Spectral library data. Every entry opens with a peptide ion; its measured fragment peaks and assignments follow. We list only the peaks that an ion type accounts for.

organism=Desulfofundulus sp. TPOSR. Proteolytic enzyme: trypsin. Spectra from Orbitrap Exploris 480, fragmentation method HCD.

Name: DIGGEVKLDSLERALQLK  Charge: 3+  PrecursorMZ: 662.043
129.103	239 [y1-H2O]
130.087	73 [y1-NH3]
147.114	120 [y1]
201.124	957 [a2]
229.118	187 [b2]
244.095	88 [int(GGE)]
260.199	86 [y2]
472.205	49 [b5]
529.323	138 [y9 2+]
586.006	517 [y16 3+]
623.702	180 [y17 3+]
634.373	97 [y11-H2O 2+]
643.379	105 [y11 2+]
656.037	52 [prec-H2O 3+]
656.371	87 [prec-NH3 3+]
699.376	71 [b7]
707.428	159 [y12 2+]
756.961	146 [y13 2+]
821.488	61 [y14 2+]
849.991	132 [y15 2+]
862.969	112 [b16 2+]
870.003	102 [y16-NH3 2+]
878.508	1000 [y16 2+]
1172.667	69 [y10]
1285.759	67 [y11]
Chance of being right: 99%

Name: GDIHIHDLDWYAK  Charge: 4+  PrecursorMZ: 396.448
110.072	257 [imm(H)]
129.103	519 [y1-H2O]
130.087	320 [y1-NH3]
136.076	963 [imm(Y)]
145.062	81 [a2]
147.113	610 [y1]
159.092	1000 [imm(W)]
173.057	69 [b2]
191.112	107 [y3 2+]
200.141	113 [y2-H2O]
201.123	228 [y2-NH3]
218.151	787 [y2]
223.156	99 [int(IH-CO)]
251.150	216 [int(IH)]
275.640	83 [y4-NH3 2+]
302.114	61 [int(DW)]
337.175	82 [b6 2+]
366.179	194 [int(DIH)]
381.214	384 [y3]
392.194	191 [prec-NH3 4+]
394.689	374 [b7 2+]
423.204	191 [b4]
451.229	91 [b8 2+]
481.207	138 [int(HDLD)]
499.736	70 [b9-H2O 2+]
508.290	53 [a5]
508.745	442 [b9 2+]
536.285	152 [b5]
788.377	182 [b7]
1016.485	186 [b9]
Chance of being right: 99%

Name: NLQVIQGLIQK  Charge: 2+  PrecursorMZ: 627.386
101.071	410 [imm(Q)]
129.102	256 [y1-H2O]
130.087	64 [y1-NH3]
147.114	125 [y1]
200.140	1000 [a2]
227.177	53 [int(LI)]
228.135	452 [b2]
242.151	247 [int(LQ)]
257.161	103 [y2-H2O]
258.146	92 [y2-NH3]
275.173	165 [y2]
299.175	73 [int(IQG)]
339.170	56 [b3-NH3]
341.220	81 [int(LQV)]
356.195	543 [b3]
388.259	175 [y3]
412.258	132 [int(IQGL)]
455.264	153 [b4]
558.365	380 [y5]
568.348	61 [b5]
669.396	150 [y6-NH3]
686.425	336 [y6]
696.407	61 [b6]
782.488	68 [y7-NH3]
799.509	756 [y7]
898.576	632 [y8]
1009.611	178 [y9-NH3]
1026.632	474 [y9]
Chance of being right: 99%

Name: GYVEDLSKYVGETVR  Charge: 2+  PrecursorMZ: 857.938
136.076	333 [imm(Y)]
175.120	245 [y1]
193.098	275 [a2]
201.124	130 [int(LS)]
221.094	455 [b2]
320.162	297 [b3]
344.148	216 [int(VED)]
375.239	122 [y3]
449.206	131 [b4]
561.305	435 [y5]
564.238	226 [b5]
633.844	111 [y11 2+]
660.364	481 [y6]
677.317	155 [b6]
698.363	235 [y12 2+]
698.866	237 [y12 2+ M+1]
747.889	355 [y13 2+]
823.434	792 [y7]
848.940	198 [prec-H2O 2+]
951.529	517 [y8]
1038.557	1000 [y9]
1055.492	104 [b9]
1151.651	229 [y10]
1154.579	116 [b10]
1266.684	463 [y11]
1395.724	523 [y12]
Chance of being right: 99%

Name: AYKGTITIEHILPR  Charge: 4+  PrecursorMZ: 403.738
102.056	82 [imm(E)]
110.072	402 [imm(H)]
129.115	85 [imm(R)]
136.076	383 [imm(Y)]
175.121	171 [y1]
187.145	746 [int(TI-CO)]
207.114	207 [a2]
215.140	217 [int(TI)]
249.101	139 [int(EH-H2O)]
255.146	115 [y2-NH3]
267.111	170 [int(EH)]
272.174	481 [y2]
292.169	84 [int(YK)]
318.205	817 [y5 2+]
362.183	89 [int(IEH-H2O)]
373.720	353 [y6-H2O 2+]
380.194	130 [int(IEH)]
382.725	412 [y6 2+]
385.257	683 [y3]
420.228	106 [b4]
439.269	444 [y7 2+]
459.949	120 [y12 3+]
480.790	54 [y8-H2O 2+]
481.244	166 [int(TIEH)]
489.793	1000 [y8 2+]
493.279	176 [a5]
498.343	787 [y4]
503.264	259 [b5-H2O]
514.303	69 [y13 3+]
521.277	452 [b5]
616.361	172 [y11-H2O 2+]
625.372	174 [y11 2+]
634.362	134 [b6]
635.402	696 [y5]
764.444	877 [y6]
877.524	143 [y7]
978.573	161 [y8]
Chance of being right: 99%

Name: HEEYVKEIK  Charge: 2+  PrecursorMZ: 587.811
102.055	50 [imm(E)]
110.072	1000 [imm(H)]
129.103	559 [y1-H2O]
130.087	176 [y1-NH3]
147.114	380 [y1]
239.115	160 [a2]
242.188	82 [y2-H2O]
249.099	102 [b2-H2O]
260.198	389 [y2]
267.110	510 [b2]
293.117	43 [int(EY)]
371.232	166 [y3-H2O]
378.143	113 [b3-H2O]
389.242	89 [y3]
396.153	135 [b3]
422.158	66 [int(EEY)]
449.212	101 [b7-H2O 2+]
458.215	265 [b7 2+]
514.757	230 [b8 2+]
517.334	137 [y4]
559.216	159 [b4]
578.804	194 [prec-H2O 2+]
616.402	67 [y5]
630.291	103 [a5]
658.286	464 [b5]
779.460	101 [y6]
786.381	82 [b6]
890.503	61 [y7-H2O]
897.414	326 [b7-H2O]
908.511	354 [y7]
915.422	242 [b7]
1019.544	65 [y8-H2O]
1028.517	207 [b8]
1037.557	423 [y8]
Chance of being right: 99%